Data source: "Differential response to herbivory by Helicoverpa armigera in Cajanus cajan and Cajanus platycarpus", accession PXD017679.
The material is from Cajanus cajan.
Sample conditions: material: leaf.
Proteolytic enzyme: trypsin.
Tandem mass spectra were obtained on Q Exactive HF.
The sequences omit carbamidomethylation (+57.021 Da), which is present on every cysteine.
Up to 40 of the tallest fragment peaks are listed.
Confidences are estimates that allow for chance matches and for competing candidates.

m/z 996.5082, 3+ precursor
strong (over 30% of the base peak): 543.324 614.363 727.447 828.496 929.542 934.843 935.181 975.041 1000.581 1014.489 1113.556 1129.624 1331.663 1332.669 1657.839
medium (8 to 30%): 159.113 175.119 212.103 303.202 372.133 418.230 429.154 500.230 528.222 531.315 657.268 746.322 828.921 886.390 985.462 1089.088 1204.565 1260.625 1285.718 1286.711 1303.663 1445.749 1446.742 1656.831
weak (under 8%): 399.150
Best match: KPPESQFAEVFAPNCGVEATTLAPITGR (confidence 0.90)
Modified residues: only the fixed ones
Molecular formula: C132H207N35O42S
Monoisotopic mass: 2986.4859 Da
Mass error: +5.7 ppm
Explained intensity: 79%
Cleavages seen: 14 of 27
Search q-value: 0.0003
Source protein: Uncharacterized protein (KK1_032837, A0A151RSV4)
Taxon: Cajanus cajan
Observed mass: 2986.503 Da
Peak labels: y1 (175.119), int(PN) (212.103), int(PNC) (372.133), int(PNCG) (429.154), int(PNCGV) (528.222), y5 (543.324), y6 (614.363), int(PNCGVE) (657.268), y7 (727.447), y8 (828.496), y16^2 (828.921), y9 (929.542), b18-18^2 (985.462), y10 (1000.581), b9 (1014.489), b10 (1113.556), y11 (1129.624), b11 (1260.625), y13 (1285.718), y13 isotope (1286.711), a12 (1303.663), b12 (1331.663), b12 isotope (1332.669), y14 (1445.749), y14 isotope (1446.742), y16 (1656.831), y16 isotope (1657.839)